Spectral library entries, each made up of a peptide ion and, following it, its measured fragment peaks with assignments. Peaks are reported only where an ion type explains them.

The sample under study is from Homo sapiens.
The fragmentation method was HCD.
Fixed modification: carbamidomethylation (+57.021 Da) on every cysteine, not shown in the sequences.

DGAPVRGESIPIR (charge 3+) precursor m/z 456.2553
145.062 163 (a(2))
173.057 873 (b(2))
175.121 290 (y(1))
183.152 47 (int(IP-28))
193.133 64 (y(3)^2)
211.146 42 (int(IP))
216.100 63 (a(3))
244.095 165 (b(3))
288.206 45 (y(2))
353.233 45 (int(PVR))
368.233 94 (y(3)-17)
385.260 556 (y(3))
513.810 87 (y(9)^2)
539.299 69 (int(PVRGE))
553.825 69 (y(10)-17^2)
562.339 1000 (y(10)^2)
585.378 77 (y(5))
597.859 73 (y(11)^2)
626.333 163 (int(PVRGES))
771.449 120 (y(7))
869.419 61 (b(9))
910.525 41 (y(8)-17)
Posterior probability: 99%

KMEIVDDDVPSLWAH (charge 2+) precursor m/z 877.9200
110.072 342 (immonium H)
156.077 1000 (y(1))
159.092 240 (immonium W)
185.165 250 (int(IV-28))
213.160 445 (int(IV))
227.114 525 (y(2))
243.136 114 (int(EI))
261.091 165 (int(ME))
374.175 150 (int(MEI))
389.186 176 (b(3))
413.193 266 (y(3))
474.273 109 (a(4))
484.259 128 (b(4)-18)
502.270 170 (b(4))
555.291 139 (int(PSLWA))
601.341 156 (b(5))
710.363 720 (y(6))
809.431 204 (y(7))
946.421 208 (b(8))
1039.483 150 (y(9))
1045.488 402 (b(9))
1154.516 277 (y(10))
1253.579 211 (y(11))
1342.663 115 (b(12))
1599.778 139 (b(14))
Posterior probability: 90%

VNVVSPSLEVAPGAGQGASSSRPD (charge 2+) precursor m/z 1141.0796
214.118 59 (b(2))
313.188 313 (b(3))
400.217 50 (int(NVVS))
412.255 185 (b(4))
481.280 75 (b(5)-18)
499.290 65 (b(5))
648.292 56 (y(6))
796.452 50 (b(8))
891.934 271 (y(19)^2)
925.505 70 (b(9))
935.467 244 (y(20)^2)
961.441 61 (y(10))
1024.560 237 (b(10))
1026.032 116 (b(22)^2)
1077.582 39 (b(11)-18)
1078.583 133 (b(11)-17)
1089.491 47 (y(12))
1095.612 436 (b(11))
1132.575 62 (p-17^2)
1133.078 117 (p-17^2 iso1)
1186.547 1000 (y(13))
1257.579 479 (y(14))
1356.672 64 (y(15))
1485.694 72 (y(16))
1782.866 217 (y(19))
1783.864 260 (y(19) iso1)
Posterior probability: 99%

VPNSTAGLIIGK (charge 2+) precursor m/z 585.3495
129.103 352 (y(1)-18)
130.087 78 (y(1)-17)
147.113 262 (y(1))
169.135 400 (a(2))
184.109 91 (int(PN-28))
186.125 257 (y(2)-18)
197.129 261 (b(2))
204.135 922 (y(2))
212.104 934 (int(PN))
281.126 86 (int(PNS-18))
299.136 266 (int(PNS))
317.220 693 (y(3))
355.236 101 (int(AGLI))
430.306 294 (y(4))
526.808 224 (y(11)-18^2)
535.815 998 (y(11)^2)
543.395 79 (y(5))
600.408 473 (y(6))
671.449 565 (y(7))
740.405 84 (b(8))
859.529 853 (y(9))
973.575 1000 (y(10))
Posterior probability: 99%